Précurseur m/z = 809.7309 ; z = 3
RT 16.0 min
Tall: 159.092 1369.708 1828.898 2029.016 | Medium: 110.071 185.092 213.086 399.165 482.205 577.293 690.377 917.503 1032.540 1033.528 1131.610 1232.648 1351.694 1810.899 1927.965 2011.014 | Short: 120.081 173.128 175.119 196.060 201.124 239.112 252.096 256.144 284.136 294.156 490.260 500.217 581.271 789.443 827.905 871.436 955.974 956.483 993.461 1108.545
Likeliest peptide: DPWTVSSEGVHTVDQVLSEVSR [99%]
PTMs: none
Molecular formula: C104H163N29O38
Error: -0.2 ppm
Share of listed intensity explained: 90%
Cleavages seen: 15 of 21
Residues whose order the peaks leave open: D1-P2, S7-V10, E19-S21
What each peak is: 110.071: Imm-H | 159.092: Imm-W | 173.128: internal TV-CO | 175.119: y1 | 185.092: a2 | 201.124: internal TV | 213.086: b2 | 239.112: internal HT | 294.156: internal GVH | 399.165: b3 | 482.205: b4-H2O | 490.260: y4 | 500.217: b4 | 577.293: y5 | 581.271: b5-H2O | 690.377: y6 | 789.443: y7 | 871.436: y16²⁺ | 917.503: y8 | 955.974: y18-NH3²⁺ | 956.483: y18-NH3²⁺ 13C | 1032.540: y9 | 1131.610: y10 | 1232.648: y11 | 1351.694: y12-H2O | 1369.708: y12 | 1810.899: y17-H2O | 1828.898: y17 | 1927.965: y18 | 2011.014: y19-H2O | 2029.016: y19

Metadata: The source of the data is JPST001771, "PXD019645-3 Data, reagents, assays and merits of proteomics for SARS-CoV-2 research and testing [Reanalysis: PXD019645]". Recorded for this sample: material: cells. The peptides result from digestion with trypsin. Data were collected on Orbitrap Fusion Lumos.